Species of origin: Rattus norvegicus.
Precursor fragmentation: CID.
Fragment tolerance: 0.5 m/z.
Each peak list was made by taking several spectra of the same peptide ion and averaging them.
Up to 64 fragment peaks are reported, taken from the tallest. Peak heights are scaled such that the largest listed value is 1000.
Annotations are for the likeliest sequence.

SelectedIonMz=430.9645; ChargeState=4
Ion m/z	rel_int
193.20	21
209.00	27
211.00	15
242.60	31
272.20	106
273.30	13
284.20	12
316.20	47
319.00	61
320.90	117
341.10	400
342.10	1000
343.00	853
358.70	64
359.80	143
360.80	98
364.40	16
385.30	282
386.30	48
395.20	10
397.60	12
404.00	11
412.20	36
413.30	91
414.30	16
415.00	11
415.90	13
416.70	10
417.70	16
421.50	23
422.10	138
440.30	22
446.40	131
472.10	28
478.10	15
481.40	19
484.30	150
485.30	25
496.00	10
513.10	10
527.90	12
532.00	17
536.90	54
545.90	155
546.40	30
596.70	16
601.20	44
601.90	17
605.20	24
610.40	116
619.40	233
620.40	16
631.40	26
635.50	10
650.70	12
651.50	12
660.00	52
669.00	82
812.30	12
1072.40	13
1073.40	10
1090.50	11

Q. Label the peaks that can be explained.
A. y2 +PR 272.20, y3 +L 385.30, y3++ 193.20, y4 +V 484.30, y5 +F 631.40, y7++ +ME 446.40, b9++ 545.90, b10++ +F 619.40, b11++ +V 669.00, b9-H2O++ 536.90, b10-H2O++ 610.40, b11-H2O++ 660.00, y3 13C 386.30, y4 13C 485.30

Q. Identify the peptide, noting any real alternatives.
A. EEHSFTVMEFVLPR
Confidence: 99%

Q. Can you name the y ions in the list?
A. y2, y3, y4, y5 and y7.

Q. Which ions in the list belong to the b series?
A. b9, b10 and b11.